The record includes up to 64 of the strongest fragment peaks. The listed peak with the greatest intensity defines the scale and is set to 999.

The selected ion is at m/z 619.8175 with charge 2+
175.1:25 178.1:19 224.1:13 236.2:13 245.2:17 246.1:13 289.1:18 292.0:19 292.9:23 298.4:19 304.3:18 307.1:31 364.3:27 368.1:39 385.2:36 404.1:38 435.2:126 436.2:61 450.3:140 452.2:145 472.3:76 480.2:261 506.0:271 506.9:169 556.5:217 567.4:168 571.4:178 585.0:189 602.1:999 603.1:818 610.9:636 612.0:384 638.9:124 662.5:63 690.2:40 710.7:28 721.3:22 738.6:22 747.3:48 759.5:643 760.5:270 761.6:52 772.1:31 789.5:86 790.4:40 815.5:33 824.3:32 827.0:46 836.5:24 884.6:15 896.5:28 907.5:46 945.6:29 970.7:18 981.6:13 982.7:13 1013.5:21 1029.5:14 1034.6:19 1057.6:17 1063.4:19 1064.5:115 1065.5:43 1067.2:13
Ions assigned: 175.1 is y_1, 450.3 is y_3, 452.2 is a_4, 480.2 is b_4, 506.0 is y_8 2+, 610.9 is precursor-H2O 2+, 662.5 is y_5, 759.5 is y_6, 760.5 is y_6 13C, 789.5 is b_7, 790.4 is b_7 13C, 896.5 is y_7, 1064.5 is b_9, 1065.5 is b_9 13C
Call: [Formyl]-SINHPPDFKR
Estimated confidence: uncertain, 45%
Runners-up: S[Formyl]INHPPDFKR [uncertain, 40%]
Same sequence; the site is what is uncertain.
From protein: Transcription regulatory protein SNF2 (SNF2, P22082); Taxon: Saccharomyces cerevisiae; Precursor neutral mass: 1237.620 Da

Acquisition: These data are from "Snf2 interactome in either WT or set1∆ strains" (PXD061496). Sampled organism(s): Saccharomyces cerevisiae. The study asks whether the histone H3K4 methyltransferase complex SET1C/COMPASS interacts with and methylates the SWI/SNF remodeler subunit Snf2 in vivo. GFP-tagged Snf2 was affinity-purified with GFP nanobodies from wild-type and set1 deletion yeast strains (three biological replicates each, plus untagged controls), and co-purifying proteins and modifications were identified by LC-MS/MS. Sample conditions: material: Snf2-GFP affinity purification; extract: GFP nanobody pull-down, in-gel trypsin digest. Enzyme used for proteolysis: trypsin. Instrument used: Orbitrap Fusion. Fragments were measured at unit resolution, so match them within 0.5 m/z.